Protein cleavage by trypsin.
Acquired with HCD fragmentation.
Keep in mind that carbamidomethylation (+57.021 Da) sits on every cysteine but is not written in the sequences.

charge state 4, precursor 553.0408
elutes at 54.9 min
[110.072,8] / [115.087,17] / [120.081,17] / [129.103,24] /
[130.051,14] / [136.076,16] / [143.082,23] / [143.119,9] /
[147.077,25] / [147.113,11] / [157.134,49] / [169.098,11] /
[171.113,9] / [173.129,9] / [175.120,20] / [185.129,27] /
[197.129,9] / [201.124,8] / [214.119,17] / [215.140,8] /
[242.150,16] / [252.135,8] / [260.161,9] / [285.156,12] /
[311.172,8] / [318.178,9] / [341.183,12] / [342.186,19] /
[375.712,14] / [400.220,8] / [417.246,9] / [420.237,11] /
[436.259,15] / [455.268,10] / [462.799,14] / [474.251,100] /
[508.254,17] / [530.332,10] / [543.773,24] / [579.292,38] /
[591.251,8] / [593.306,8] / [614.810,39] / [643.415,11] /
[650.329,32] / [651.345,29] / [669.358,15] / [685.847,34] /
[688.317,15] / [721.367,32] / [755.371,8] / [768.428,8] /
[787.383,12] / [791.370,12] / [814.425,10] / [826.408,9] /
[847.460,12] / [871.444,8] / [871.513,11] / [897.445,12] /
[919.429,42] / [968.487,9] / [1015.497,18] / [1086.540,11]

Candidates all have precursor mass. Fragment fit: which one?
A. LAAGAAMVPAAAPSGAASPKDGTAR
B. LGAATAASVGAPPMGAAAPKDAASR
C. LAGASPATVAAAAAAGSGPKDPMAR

Answer: C
b and y ion matches: 3 for A, 3 for B and 18 for C.

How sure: 99%
Ions assigned: 175.120 is y1, 474.251 is y4, 814.425 is y7, 871.444 is y8, 1015.497 is y10, 508.254 is y10²⁺, 1086.540 is y11, 543.773 is y11²⁺, 579.292 is y12²⁺, 614.810 is y13²⁺, 650.329 is y14²⁺, 685.847 is y15²⁺, 721.367 is y16²⁺, 185.129 is b2, 242.150 is b3, 400.220 is b5, 669.358 is b8, 768.428 is b9, 651.345 is b8-H2O, 157.134 is a2, 115.087 is int AA-CO, 143.082 is int AA, 143.119 is int VA-CO, 169.098 is int PA, 171.113 is int VA, 173.129 is int TV-CO, 201.124 is int TV, 214.119 is int AAA, 285.156 is int AAAA, 341.183 is int PKD